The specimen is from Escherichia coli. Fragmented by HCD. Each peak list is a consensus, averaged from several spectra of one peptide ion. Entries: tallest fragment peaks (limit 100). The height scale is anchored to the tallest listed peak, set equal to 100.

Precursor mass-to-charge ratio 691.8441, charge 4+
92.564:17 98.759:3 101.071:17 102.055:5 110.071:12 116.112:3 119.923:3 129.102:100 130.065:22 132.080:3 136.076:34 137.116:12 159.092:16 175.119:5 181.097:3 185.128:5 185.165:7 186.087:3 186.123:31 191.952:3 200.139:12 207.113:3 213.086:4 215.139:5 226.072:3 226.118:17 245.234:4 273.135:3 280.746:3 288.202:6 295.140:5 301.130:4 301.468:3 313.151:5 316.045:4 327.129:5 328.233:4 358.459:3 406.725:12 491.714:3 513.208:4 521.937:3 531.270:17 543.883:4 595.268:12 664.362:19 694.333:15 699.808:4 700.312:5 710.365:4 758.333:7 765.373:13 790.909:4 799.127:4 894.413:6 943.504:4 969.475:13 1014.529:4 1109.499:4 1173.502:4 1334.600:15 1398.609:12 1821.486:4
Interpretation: AKKPDNWEIVGKPQSQEAYGCM(+15.99)LR
Probability: 90%
Mods: oxidation on M22 | Calculated mass: 2763.3473 Da | Explained intensity: 41% | Stretches of unproven order: A1-K2, P4-E8, I9-K12, P13-Q14, S15-A18, G20-M22
Marked peaks: {"175.119": "y1+", "288.202": "y2+", "595.268": "y5+", "758.333": "y6+", "1173.502": "y10+", "1398.609": "y12+", "699.808": "y12++", "200.139": "b2+", "328.233": "b3+", "969.475": "b8+", "531.270": "y5-CH4SO+", "694.333": "y6-CH4SO+", "765.373": "y7-CH4SO+", "894.413": "y8-CH4SO+", "1109.499": "y10-CH4SO+", "1334.600": "y12-CH4SO+", "295.140": "PQS-H2O internal", "313.151": "PQS internal", "327.129": "PDN internal", "513.208": "PDNW internal", "101.071": "immonium Q", "102.055": "immonium E", "136.076": "immonium Y", "159.092": "immonium W", "700.312": "y12++ iso1"}